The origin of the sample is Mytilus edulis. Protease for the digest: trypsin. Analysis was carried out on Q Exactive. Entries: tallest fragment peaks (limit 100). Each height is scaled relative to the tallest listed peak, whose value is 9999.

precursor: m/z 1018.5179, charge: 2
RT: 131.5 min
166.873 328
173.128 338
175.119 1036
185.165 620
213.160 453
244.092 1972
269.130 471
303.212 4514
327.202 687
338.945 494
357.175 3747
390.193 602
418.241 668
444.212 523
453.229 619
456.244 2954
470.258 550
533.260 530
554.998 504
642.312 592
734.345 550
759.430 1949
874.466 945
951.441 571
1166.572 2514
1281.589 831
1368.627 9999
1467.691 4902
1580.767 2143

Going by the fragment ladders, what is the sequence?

Precursor m/z 1018.5179 at 2+ works out to 2035.021 Da neutral mass.

y series, read from the C-terminus, beginning at water plus a proton (19.018):
y1 175.119: +156.101 = R
y2 303.212: +128.093 = K
y3 418.241: +115.029 = D
y4 533.260: +115.019 = D
y6 759.430: +226.170 = possibly L/I + L/I
y7 874.466: +115.036 = D
y9 1166.572: +292.106 = a gap, perhaps E + Y
y10 1281.589: +115.017 = D
y11 1368.627: +87.038 = S
y12 1467.691: +99.064 = V
y13 1580.767: +113.076 = L/I
End of the y ladder to MH+: 455.26 = a stretch of undetermined residues

The b series goes from the N-terminus, and its starting value is a proton (1.007):
b2 213.160: +212.153 = a gap, perhaps L/I + V
b3 327.202: +114.042 = N
b4 456.244: +129.042 = E

What the steps support is (212.153 Da)NELVSD(292.106 Da)D(226.170 Da)DDKR; they leave the rest open. Mass does not tell L from I, so L stands for either.

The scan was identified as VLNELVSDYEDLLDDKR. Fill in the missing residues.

212.153 = VL (calculated 212.152)
292.106 = YE (calculated 292.106)
226.170 = LL (calculated 226.168)
Calculated mass 2035.011 Da; observed 2035.021 Da.

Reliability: very high, 99%
Ions assigned: 1368.627 y11 | 1467.691 y12 | 303.212 y2 | 357.175 internal-LNE | 456.244 b4 | 1166.572 y9 | 1580.767 y13 | 244.092 internal-NE | 759.430 y6 | 175.119 y1 | 874.466 y7 | 1281.589 y10 | 327.202 b3 | 418.241 y3 | 185.165 a2 | 734.345 y12++ | 470.258 internal-LNEL | 533.260 y4 | 213.160 b2